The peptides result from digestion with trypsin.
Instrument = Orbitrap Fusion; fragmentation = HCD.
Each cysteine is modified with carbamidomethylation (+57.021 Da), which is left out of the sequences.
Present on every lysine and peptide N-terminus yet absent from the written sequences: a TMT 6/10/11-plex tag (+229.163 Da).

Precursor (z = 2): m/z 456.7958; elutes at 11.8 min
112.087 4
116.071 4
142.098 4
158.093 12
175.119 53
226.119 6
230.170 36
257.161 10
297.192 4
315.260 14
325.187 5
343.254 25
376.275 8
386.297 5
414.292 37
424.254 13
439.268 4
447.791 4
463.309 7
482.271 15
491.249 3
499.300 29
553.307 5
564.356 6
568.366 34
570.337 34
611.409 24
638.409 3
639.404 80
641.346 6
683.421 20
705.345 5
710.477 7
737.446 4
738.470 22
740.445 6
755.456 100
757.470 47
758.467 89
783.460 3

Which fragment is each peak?
y1 +R at 175.119, y5 at 499.300, y6 +A at 570.337, b1 +L at 343.254, b2 +A at 414.292, b4 +PG at 568.366, b5 +A at 639.404, b6 +V at 738.470, y1-NH3 at 158.093, y2-NH3 at 257.161, y5-NH3 at 482.271, y6-NH3 at 553.307, a1 at 315.260, a2 at 386.297, a5 at 611.409, a6 at 710.477, precursor-H2O++ at 447.791, APG internal at 226.119, PGAV internal at 325.187, imm. R-NH3 at 112.087, intact tag at 230.170

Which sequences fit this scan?
LAPGAVR
Match confidence: almost certain

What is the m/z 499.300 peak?
The ion y5 gives the peak at m/z 499.300; it corresponds to the last 5 residues (PGAVR), charge 1+.

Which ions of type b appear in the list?
b1, b2, b4, b5 and b6.

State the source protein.
EGF-like domain-containing protein (CHLRE_08g379800v5, A0A2K3DHY6), residues 1399 to 1405 (not unique: other genes encoding it, 2).

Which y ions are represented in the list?
y1, y5 and y6.